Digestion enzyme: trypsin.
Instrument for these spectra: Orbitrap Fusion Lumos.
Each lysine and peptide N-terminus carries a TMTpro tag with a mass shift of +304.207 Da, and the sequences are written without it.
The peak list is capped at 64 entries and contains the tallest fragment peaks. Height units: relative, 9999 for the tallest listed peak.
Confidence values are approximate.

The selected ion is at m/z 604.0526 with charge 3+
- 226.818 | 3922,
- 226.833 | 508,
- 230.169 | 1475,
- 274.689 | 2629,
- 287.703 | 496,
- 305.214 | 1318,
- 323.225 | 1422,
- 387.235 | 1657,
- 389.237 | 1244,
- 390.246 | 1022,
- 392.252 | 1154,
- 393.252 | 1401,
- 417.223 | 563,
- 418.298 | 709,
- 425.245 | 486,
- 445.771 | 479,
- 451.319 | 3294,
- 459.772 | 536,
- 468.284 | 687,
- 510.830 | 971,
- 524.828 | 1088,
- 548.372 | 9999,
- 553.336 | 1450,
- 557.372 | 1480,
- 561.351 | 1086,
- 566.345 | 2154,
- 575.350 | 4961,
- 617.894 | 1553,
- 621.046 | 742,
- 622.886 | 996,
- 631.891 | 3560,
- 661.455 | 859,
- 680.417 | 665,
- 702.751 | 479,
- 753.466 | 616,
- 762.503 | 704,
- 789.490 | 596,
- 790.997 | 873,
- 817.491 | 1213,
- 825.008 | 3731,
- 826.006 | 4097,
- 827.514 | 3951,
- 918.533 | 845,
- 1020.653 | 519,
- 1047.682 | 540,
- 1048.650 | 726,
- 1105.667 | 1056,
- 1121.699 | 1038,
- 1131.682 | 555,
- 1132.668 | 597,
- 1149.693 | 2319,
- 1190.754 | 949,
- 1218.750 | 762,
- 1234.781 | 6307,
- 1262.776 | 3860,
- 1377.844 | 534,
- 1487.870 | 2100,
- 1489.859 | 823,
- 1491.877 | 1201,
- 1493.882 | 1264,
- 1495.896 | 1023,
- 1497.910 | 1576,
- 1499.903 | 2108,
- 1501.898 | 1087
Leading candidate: LRPYTLTLPK [95%] / LRPYTTILPK [5%]
Mods: only the fixed ones | Calculated monoisotopic mass: 1809.1373 Da | Precursor error: -0.8 ppm | Matched intensity: 53% | Bond coverage: 7 of 9 | Neutral mass: 1809.136 Da
Peak identities (first sequence): 274.689 [y(2)^2] | 287.703 [b(2)^2] | 305.214 [cleaved tag] | 417.223 [internal-RPY] | 418.298 [b(1)] | 451.319 [y(1)] | 459.772 [b(5)-NH3^2] | 468.284 [b(5)^2] | 524.828 [b(6)^2] | 548.372 [y(2)] | 557.372 [b(2)-NH3] | 561.351 [y(7)-H2O^2] | 566.345 [b(7)-H2O^2] | 575.350 [b(7)^2] | 622.886 [b(8)-H2O^2] | 631.891 [b(8)^2] | 661.455 [y(3)] | 680.417 [b(9)^2] | 762.503 [y(4)] | 817.491 [b(4)-NH3] | 918.533 [b(5)-NH3] | 1020.653 [a(6)] | 1048.650 [b(6)] | 1121.699 [a(7)] | 1131.682 [b(7)-H2O] | 1132.668 [b(7)-NH3] | 1149.693 [b(7)] | 1234.781 [a(8)] | 1262.776 [b(8)]